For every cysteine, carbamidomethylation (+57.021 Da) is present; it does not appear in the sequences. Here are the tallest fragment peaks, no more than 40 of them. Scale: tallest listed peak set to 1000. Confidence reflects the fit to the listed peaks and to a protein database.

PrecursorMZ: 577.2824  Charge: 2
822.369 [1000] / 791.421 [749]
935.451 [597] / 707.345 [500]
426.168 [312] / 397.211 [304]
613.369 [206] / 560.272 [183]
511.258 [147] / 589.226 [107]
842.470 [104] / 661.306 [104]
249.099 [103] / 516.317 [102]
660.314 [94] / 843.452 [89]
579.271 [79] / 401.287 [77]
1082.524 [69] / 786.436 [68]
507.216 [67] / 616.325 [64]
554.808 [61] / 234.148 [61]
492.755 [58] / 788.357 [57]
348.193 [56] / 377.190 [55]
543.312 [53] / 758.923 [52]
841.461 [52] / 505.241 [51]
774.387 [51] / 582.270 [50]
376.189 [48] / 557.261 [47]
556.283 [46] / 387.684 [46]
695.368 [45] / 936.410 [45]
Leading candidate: AFIDFYYSK
Conf.: 99%
Other contenders: none close
Mods: none
Formula: C58H76N10O15
Monoisotopic mass: 1152.5492 Da
Share of listed intensity explained: 51%
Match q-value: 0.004
Source protein: Nuclear transport factor 2 (BJG266_LOCUS24778, A0A814GQR5)
Observed mass: 1152.550 Da
Order not shown by the fragments: S8-K9
Identified fragments:
822.369 [1000] [y6] / 791.421 [749] [?]
935.451 [597] [y7] / 707.345 [500] [y5]
426.168 [312] [int. DFY] / 397.211 [304] [y3]
613.369 [206] [?] / 560.272 [183] [y4]
511.258 [147] [?] / 589.226 [107] [?]
842.470 [104] [?] / 661.306 [104] [?]
249.099 [103] [?] / 516.317 [102] [?]
660.314 [94] [?] / 843.452 [89] [?]
579.271 [79] [?] / 401.287 [77] [?]
1082.524 [69] [y8] / 786.436 [68] [?]
507.216 [67] [?] / 616.325 [64] [?]
554.808 [61] [?] / 234.148 [61] [y2]
492.755 [58] [?] / 788.357 [57] [?]
348.193 [56] [?] / 377.190 [55] [?]
543.312 [53] [?] / 758.923 [52] [?]
841.461 [52] [?] / 505.241 [51] [?]
774.387 [51] [?] / 582.270 [50] [?]
376.189 [48] [int. FID] / 557.261 [47] [?]
556.283 [46] [?] / 387.684 [46] [?]
695.368 [45] [?] / 936.410 [45] [?]

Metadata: The biological material was derived from Adineta vaga. The proteins underwent trypsin digestion. Run on timsTOF Pro.